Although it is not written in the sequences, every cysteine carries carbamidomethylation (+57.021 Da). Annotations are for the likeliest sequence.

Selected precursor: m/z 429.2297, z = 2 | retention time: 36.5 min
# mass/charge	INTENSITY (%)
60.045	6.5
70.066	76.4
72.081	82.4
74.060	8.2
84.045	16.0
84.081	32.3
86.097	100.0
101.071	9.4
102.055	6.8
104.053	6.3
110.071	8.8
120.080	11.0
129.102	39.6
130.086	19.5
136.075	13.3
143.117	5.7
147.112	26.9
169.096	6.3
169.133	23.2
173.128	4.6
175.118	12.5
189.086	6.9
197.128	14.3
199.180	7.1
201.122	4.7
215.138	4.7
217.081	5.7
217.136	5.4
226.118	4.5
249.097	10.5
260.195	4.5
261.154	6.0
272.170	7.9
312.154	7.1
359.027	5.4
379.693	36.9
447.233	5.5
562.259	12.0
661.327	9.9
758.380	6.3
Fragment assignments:
147.11: y1
261.15: y2
447.23: y3
562.26: y4
661.33: y5
758.38: y6
379.69: y6++
197.13: b2
129.10: y1-H2O
130.09: y1-NH3
169.13: a2
312.15: internal-PVD
70.07: imm P
72.08: imm V
84.08: imm K-NH3
Best hit: VPVDWNK [very high]
PTMs: none | Elemental formula: C40H60N10O11 | Theoretical neutral mass: 856.4443 Da | Precursor mass error: +0.6 ppm | Matched intensity: 59% | Bonds covered: 6 of 6 | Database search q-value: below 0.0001 | Species: Sparus aurata | Observed mass: 856.445 Da

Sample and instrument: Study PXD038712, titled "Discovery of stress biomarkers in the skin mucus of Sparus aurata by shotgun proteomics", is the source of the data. Sample source (organism): Sparus aurata. Recorded for this sample: material: skin mucus; treatment: hypoxia. Enzyme used for proteolysis: trypsin. For these measurements the instrument was Q Exactive.